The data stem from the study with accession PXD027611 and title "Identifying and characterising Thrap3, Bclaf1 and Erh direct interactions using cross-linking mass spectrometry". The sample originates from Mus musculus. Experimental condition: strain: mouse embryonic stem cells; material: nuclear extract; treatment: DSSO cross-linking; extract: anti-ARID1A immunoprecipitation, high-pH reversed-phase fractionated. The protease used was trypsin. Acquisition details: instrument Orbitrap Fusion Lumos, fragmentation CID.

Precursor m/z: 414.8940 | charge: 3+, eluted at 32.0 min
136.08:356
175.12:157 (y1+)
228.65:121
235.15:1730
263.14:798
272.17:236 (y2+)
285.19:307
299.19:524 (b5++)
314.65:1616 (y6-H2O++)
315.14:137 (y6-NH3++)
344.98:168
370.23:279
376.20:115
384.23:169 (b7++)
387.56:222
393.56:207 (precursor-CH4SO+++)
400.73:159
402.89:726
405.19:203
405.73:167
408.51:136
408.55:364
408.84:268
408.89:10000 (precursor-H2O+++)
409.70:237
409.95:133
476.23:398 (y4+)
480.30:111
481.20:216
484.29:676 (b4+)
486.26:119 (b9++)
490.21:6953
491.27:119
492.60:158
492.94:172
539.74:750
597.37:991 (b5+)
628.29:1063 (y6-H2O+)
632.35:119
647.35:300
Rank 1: VRVELS[-18.0106]TGM[+15.9949]PR
Match confidence: 65%
Not ruled out: VRVELST[-18.0106]GM[+15.9949]PR 25%
Source protein: Serine/arginine-rich splicing factor 7 (Srsf7, Q8BL97); Observed mass: 1241.660 Da